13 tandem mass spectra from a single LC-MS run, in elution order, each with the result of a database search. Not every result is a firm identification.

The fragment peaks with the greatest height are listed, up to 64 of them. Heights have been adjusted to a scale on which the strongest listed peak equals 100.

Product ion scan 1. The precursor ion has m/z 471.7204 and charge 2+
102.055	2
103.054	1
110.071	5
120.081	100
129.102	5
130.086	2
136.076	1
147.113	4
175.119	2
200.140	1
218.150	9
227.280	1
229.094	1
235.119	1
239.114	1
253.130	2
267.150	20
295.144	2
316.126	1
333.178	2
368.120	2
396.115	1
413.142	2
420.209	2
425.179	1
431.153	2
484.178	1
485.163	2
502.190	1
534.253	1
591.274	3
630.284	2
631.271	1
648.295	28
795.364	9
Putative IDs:
#1 FFGGNSDAK (confidence 0.99)
Elemental formula: C42H59N11O14
Matched intensity: 87%
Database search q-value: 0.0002
Observed mass: 941.426 Da
Interpreted peaks:
- y1, 147.11
- y2, 218.15
- y3, 333.18
- y4, 420.21
- y5, 534.25
- y6, 591.27
- y7, 648.30
- y8, 795.36
- b2, 295.14
- y1-18, 129.10
- y1-17, 130.09
- y2-18, 200.14
- y7-18, 630.28
- y7-17, 631.27
- a2, 267.15
- int. GGN, 229.09
- int. GGNS, 316.13
- Imm-F, 120.08

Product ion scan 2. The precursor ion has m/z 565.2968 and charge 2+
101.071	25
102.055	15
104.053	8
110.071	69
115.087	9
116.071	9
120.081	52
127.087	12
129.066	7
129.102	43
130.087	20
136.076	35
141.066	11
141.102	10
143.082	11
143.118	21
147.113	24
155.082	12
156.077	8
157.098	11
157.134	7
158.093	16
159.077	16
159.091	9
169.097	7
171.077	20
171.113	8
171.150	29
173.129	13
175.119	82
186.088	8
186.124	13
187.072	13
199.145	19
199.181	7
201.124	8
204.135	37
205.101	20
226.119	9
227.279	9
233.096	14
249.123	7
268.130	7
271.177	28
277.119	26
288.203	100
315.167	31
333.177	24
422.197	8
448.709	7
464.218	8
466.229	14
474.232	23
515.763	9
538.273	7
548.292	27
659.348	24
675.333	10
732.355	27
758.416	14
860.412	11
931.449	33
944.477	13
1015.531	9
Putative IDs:
#1 VVAQGHEHPR (confidence 0.99)
Elemental formula: C48H76N18O14
Matched intensity: 30%
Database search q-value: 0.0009
Observed mass: 1128.579 Da
Interpreted peaks:
- y1, 175.12
- y4, 538.27
- y5, 675.33
- y6, 732.36
- y7, 860.41
- y8, 931.45
- y8^2, 466.23
- y9^2, 515.76
- b2, 199.15
- y1-17, 158.09
- y7-17^2, 422.20
- a2, 171.15
- Imm-Q, 101.07
- Imm-E, 102.06
- Imm-H, 110.07

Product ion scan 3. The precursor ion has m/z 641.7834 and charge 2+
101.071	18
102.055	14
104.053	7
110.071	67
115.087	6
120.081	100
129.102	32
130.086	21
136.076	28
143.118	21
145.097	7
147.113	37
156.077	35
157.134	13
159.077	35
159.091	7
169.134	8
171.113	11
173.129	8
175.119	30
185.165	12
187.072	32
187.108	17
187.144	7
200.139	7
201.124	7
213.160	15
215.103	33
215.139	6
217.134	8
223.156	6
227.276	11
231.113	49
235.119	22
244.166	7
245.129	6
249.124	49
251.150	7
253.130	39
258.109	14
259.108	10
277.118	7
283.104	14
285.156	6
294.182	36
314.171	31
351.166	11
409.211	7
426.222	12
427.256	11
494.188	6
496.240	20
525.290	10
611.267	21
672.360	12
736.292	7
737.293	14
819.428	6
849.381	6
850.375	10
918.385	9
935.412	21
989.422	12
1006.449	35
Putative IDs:
#1 EFAD[Dehydrated]NLDSDFK (confidence 0.85)
Elemental formula: C57H79N13O21
Matched intensity: 37%
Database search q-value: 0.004
Observed mass: 1281.552 Da
Interpreted peaks:
- y1, 147.11
- y2, 294.18
- y3, 409.21
- y4, 496.24
- y5, 611.27
- y8, 935.41
- y9, 1006.45
- b2, 277.12
- y1-18, 129.10
- y1-17, 130.09
- y8-17, 918.39
- y9-17, 989.42
- b2-18, 259.11
- a1, 102.06
- a2, 249.12
- int. AD[Dehydrated]N, 283.10
- Imm-F, 120.08

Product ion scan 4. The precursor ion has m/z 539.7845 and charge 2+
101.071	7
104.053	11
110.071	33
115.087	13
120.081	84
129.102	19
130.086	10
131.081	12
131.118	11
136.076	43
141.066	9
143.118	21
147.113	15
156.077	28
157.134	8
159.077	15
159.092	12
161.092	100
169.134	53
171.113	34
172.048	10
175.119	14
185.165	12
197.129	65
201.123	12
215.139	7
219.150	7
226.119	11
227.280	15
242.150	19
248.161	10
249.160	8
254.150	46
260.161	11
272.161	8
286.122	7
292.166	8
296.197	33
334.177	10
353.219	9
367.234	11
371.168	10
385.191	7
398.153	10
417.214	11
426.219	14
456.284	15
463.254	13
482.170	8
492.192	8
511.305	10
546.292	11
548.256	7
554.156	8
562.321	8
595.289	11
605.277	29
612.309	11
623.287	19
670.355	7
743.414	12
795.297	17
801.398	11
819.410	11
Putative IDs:
#1 GTLYGMPVVAA (confidence 0.99)
Elemental formula: C49H79N11O14S
Matched intensity: 40%
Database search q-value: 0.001
Observed mass: 1077.554 Da
Interpreted peaks:
- y2, 161.09
- y3, 260.16
- y5, 456.28
- b2, 159.08
- b3, 272.16
- b6, 623.29
- b8, 819.41
- y3-18, 242.15
- b2-18, 141.07
- b3-18, 254.15
- b4-18, 417.21
- b6-18, 605.28
- b8-18, 801.40
- a2, 131.08
- a6, 595.29
- int. GMP, 286.12
- int. PVV, 296.20
- int. LYG, 334.18
- int. PVVA, 367.23
- int. GMPV, 385.19
- Imm-M, 104.05
- Imm-Y, 136.08

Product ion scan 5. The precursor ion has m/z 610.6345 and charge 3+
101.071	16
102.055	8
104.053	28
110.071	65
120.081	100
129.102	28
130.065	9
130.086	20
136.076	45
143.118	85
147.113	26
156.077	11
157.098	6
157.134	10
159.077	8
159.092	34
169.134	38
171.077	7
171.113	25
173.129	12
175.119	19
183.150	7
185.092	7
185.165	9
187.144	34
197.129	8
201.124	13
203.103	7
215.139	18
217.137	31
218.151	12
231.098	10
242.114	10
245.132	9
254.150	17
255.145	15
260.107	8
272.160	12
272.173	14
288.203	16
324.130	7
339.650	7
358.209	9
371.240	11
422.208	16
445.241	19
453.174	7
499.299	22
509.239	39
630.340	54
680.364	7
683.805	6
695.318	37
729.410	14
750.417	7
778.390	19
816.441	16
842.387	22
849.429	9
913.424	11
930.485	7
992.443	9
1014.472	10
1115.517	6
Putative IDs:
#1 LMTEFNYNSVMQVPR selected as M+1 (confidence 0.90)
Elemental formula: C80H125N21O24S2
Matched intensity: 33%
Observed mass: 1828.882 Da (M+1 peak)
Interpreted peaks:
- y1, 175.12
- y2, 272.17
- y3, 371.24
- y4, 499.30
- y5, 630.34
- y6, 729.41
- y7, 816.44
- y8, 930.49
- b2, 245.13
- y2-17, 255.15
- a2, 217.14
- Imm-Q, 101.07
- Imm-E, 102.06
- Imm-M, 104.05
- Imm-F, 120.08
- Imm-Y, 136.08

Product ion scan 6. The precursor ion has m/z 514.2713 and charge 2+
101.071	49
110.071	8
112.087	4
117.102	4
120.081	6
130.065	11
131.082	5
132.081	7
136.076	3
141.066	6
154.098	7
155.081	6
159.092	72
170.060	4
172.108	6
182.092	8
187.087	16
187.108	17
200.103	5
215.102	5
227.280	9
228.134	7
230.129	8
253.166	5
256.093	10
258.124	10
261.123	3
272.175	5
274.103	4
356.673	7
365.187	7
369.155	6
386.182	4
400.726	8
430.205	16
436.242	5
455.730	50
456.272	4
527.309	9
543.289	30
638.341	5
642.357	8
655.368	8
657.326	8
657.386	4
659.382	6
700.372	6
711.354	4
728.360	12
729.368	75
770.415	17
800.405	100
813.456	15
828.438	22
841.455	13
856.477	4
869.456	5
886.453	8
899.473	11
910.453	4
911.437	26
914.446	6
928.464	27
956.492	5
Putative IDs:
#1 WLQAEQPR (confidence 0.45)
Observed mass: 1026.528 Da
Interpreted peaks:
- y2, 272.18
- y6, 728.36
- y7, 841.46
- y6-17, 711.35
- Imm-Q, 101.07
- Imm-R-17, 112.09
- Imm-W, 159.09

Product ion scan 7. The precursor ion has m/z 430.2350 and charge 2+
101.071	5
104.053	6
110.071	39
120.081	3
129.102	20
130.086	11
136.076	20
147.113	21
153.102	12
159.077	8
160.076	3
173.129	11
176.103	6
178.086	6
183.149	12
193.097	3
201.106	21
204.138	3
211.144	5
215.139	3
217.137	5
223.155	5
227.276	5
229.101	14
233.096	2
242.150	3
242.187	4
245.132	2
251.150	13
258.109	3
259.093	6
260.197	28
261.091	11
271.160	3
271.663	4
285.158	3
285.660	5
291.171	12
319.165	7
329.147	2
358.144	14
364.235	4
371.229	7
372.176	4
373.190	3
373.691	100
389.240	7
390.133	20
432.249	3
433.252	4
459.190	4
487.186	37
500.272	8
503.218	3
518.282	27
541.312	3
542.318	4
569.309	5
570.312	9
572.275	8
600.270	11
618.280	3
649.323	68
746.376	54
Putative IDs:
#1 LPMEELK (confidence 0.99)
Elemental formula: C38H66N8O12S
Matched intensity: 70%
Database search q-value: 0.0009
Observed mass: 858.455 Da
Interpreted peaks:
- y1, 147.11
- y2, 260.20
- y3, 389.24
- y4, 518.28
- y5, 649.32
- y6, 746.38
- y6^2, 373.69
- b2, 211.14
- b5, 600.27
- y1-18, 129.10
- y1-17, 130.09
- y2-18, 242.19
- y3-18, 371.23
- y4-18, 500.27
- a2, 183.15
- a5, 572.28
- int. PM-28, 201.11
- int. PM, 229.10
- int. ME-28, 233.10
- int. EE, 259.09
- int. ME, 261.09
- int. PME, 358.14
- int. EEL, 372.18
- int. MEE, 390.13
- int. PMEE, 487.19
- int. MEEL, 503.22
- Imm-M, 104.05

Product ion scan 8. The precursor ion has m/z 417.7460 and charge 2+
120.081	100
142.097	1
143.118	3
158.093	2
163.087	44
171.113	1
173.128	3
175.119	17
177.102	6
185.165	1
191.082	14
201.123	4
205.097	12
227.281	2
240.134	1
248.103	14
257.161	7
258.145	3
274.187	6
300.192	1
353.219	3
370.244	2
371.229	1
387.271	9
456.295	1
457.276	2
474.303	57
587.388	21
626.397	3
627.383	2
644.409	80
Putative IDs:
#1 [Carbamyl]-FGLSLVR (confidence 0.90)
Elemental formula: C38H63N11O10
Matched intensity: 94%
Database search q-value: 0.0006
Observed mass: 833.477 Da
Interpreted peaks:
- y1, 175.12
- y2, 274.19
- y3, 387.27
- y4, 474.30
- y5, 587.39
- y6, 644.41
- b1, 191.08
- b2, 248.10
- y1-17, 158.09
- y2-17, 257.16
- y3-17, 370.24
- y4-18, 456.30
- y4-17, 457.28
- y6-18, 626.40
- y6-17, 627.38
- a1, 163.09
- int. GL-28, 143.12
- int. GL, 171.11
- int. LS-28, 173.13
- int. LS, 201.12
- int. GLS-18, 240.13
- int. GLS, 258.15
- int. SLV, 300.19
- int. GLSL, 371.23
- Imm-F, 120.08

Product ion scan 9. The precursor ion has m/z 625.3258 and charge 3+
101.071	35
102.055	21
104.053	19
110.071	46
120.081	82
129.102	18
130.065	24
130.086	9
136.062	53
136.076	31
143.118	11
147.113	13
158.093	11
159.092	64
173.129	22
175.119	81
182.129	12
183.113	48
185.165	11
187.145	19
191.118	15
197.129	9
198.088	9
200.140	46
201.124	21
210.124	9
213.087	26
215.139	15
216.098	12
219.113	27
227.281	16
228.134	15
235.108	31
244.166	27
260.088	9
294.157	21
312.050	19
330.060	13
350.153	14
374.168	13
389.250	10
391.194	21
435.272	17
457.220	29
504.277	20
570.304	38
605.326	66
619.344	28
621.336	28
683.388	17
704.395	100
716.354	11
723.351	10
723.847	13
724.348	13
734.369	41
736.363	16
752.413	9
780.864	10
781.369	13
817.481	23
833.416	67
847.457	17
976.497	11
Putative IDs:
#1 [Carbamyl]-LHYLLSQELDTETIR (confidence 0.85)
Elemental formula: C82H132N22O28
Matched intensity: 29%
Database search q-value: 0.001
Observed mass: 1872.956 Da
Interpreted peaks:
- y1, 175.12
- y3, 389.25
- y5, 619.34
- y6, 734.37
- y7, 847.46
- y8, 976.50
- b2, 294.16
- b3, 457.22
- b4, 570.30
- b5, 683.39
- y1-17, 158.09
- y6-18, 716.35
- b6-18, 752.41
- a1, 129.10
- Imm-Q, 101.07
- Imm-E, 102.06
- Imm-H, 110.07
- Imm-Y, 136.08

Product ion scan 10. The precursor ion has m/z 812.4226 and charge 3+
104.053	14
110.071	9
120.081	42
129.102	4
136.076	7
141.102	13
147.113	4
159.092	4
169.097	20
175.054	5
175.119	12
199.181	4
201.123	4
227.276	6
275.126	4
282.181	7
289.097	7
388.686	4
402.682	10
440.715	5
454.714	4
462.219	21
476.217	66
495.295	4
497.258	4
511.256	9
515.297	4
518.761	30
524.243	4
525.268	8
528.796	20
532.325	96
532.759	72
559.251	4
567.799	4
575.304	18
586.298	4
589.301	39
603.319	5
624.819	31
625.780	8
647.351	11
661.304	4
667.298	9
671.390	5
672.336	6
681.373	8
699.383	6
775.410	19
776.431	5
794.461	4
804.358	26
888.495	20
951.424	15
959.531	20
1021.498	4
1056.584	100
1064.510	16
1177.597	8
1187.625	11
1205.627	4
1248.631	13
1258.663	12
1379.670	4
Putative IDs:
#1 [Carbamyl]-MNLQHHFLIAMPALQDPIFR (confidence 0.85)
Elemental formula: C111H171N31O27S2
Matched intensity: 79%
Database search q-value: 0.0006
Observed mass: 2434.246 Da
Interpreted peaks:
- y1, 175.12
- y4, 532.33
- y5, 647.35
- y6, 775.41
- y7, 888.50
- y8, 959.53
- y9, 1056.58
- y9^2, 528.80
- y10, 1187.63
- y11, 1258.66
- b1, 175.05
- b2, 289.10
- b5, 667.30
- b6, 804.36
- b6^2, 402.68
- b7, 951.42
- b7^2, 476.22
- b8, 1064.51
- b8^2, 532.76
- b9, 1177.60
- b9^2, 589.30
- b10, 1248.63
- b10^2, 624.82
- b11, 1379.67
- y4-17, 515.30
- b8-17^2, 524.24
- int. PA-28, 141.10
- int. PA, 169.10
- int. HH, 275.13
- int. PAL, 282.18
- int. PALQD, 525.27
- Imm-M, 104.05
- Imm-H, 110.07
- Imm-F, 120.08

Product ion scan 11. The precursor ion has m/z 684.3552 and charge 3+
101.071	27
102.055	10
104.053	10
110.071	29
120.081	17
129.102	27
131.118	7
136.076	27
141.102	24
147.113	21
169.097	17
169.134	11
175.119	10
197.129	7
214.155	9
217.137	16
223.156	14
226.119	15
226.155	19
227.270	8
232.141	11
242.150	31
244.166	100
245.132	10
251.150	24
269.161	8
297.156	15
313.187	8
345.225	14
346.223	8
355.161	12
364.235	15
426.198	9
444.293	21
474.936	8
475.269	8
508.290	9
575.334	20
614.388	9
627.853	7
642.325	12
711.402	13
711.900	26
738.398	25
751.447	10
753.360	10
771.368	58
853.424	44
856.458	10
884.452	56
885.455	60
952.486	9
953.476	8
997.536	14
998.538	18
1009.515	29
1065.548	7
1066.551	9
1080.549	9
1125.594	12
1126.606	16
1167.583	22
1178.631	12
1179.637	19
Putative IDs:
#1 IMTPEQALSAGVDYMVIGR (confidence 0.90)
Elemental formula: C89H147N23O28S2
Matched intensity: 46%
Observed mass: 2050.044 Da
Interpreted peaks:
- y1, 175.12
- y2, 232.14
- y3, 345.23
- y4, 444.29
- y5, 575.33
- y6, 738.40
- y7, 853.42
- y8, 952.49
- y9, 1009.52
- y10, 1080.55
- y11, 1167.58
- b2, 245.13
- b7, 771.37
- b8, 884.45
- b7-18, 753.36
- b9-18, 953.48
- a2, 217.14
- a8, 856.46
- int. QAL, 313.19
- int. PEQ, 355.16
- int. PEQA, 426.20
- Imm-Q, 101.07
- Imm-E, 102.06
- Imm-M, 104.05
- Imm-Y, 136.08
- b8+i, 885.46

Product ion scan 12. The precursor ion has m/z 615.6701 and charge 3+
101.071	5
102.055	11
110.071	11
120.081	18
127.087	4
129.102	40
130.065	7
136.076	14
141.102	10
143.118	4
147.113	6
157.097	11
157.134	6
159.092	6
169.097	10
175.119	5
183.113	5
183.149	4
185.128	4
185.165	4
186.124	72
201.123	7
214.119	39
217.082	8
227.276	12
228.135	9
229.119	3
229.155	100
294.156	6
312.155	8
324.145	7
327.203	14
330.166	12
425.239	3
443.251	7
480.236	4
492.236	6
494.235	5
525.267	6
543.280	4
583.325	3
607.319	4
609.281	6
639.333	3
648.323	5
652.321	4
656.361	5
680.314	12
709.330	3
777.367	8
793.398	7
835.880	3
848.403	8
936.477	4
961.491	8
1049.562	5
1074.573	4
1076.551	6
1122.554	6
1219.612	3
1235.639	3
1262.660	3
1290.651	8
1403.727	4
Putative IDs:
#1 NVISELLAEGVHWPAPI (confidence 0.90)
Elemental formula: C86H133N21O24
Matched intensity: 67%
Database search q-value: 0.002
Observed mass: 1843.988 Da
Interpreted peaks:
- y2, 229.16
- y5, 583.33
- y10, 1076.55
- b2, 214.12
- b3, 327.20
- b5, 543.28
- b6, 656.36
- b5-18, 525.27
- b6-17, 639.33
- a2, 186.12
- int. GV-28, 129.10
- int. PA-28, 141.10
- int. GV, 157.10
- int. LA-28, 157.13
- int. PA, 169.10
- int. IS-18, 183.11
- int. LA, 185.13
- int. IS, 201.12
- int. SE, 217.08
- int. GVH, 294.16
- int. ISE-18, 312.16
- int. HW, 324.15
- int. ISE, 330.17
- int. ISEL, 443.25
- int. GVHW, 480.24
- int. HWPA, 492.24
- Imm-E, 102.06
- Imm-H, 110.07
- Imm-W, 159.09

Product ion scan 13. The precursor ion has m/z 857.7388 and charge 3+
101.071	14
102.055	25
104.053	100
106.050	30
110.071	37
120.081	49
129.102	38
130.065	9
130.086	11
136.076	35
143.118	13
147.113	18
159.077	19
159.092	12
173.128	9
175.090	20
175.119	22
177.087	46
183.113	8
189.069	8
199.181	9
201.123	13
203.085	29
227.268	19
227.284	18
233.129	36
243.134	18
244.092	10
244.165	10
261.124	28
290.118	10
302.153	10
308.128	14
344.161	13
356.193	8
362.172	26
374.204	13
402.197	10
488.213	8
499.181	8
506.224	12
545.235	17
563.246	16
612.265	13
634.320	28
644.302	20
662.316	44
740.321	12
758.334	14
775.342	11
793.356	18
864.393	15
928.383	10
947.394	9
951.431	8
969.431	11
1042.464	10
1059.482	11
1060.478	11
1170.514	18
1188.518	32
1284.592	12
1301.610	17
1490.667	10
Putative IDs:
#1 GGEDGTLQGMLELMGLPYTGSGVMAS (confidence 0.90)
Elemental formula: C108H175N27O39S3
Matched intensity: 47%
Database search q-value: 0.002
Observed mass: 2570.195 Da
Interpreted peaks:
- y1, 106.05
- y2, 177.09
- y3, 308.13
- y10, 969.43
- b3, 244.09
- b8, 758.33
- b11, 1059.48
- b12, 1188.52
- b13, 1301.61
- y2-18, 159.08
- y3-18, 290.12
- y10-18, 951.43
- b6-18, 499.18
- b7-18, 612.27
- b8-18, 740.32
- b10-18, 928.38
- b11-17, 1042.46
- b12-18, 1170.51
- b13-17, 1284.59
- int. GML, 302.15
- int. PYT-18, 344.16
- int. PYT, 362.17
- int. PYTGS, 506.22
- int. PYTGSG, 563.25
- Imm-Q, 101.07
- Imm-E, 102.06
- Imm-M, 104.05
- Imm-Y, 136.08
- b11+i, 1060.48

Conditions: Cleavage enzyme: trypsin. Fragmentation = HCD.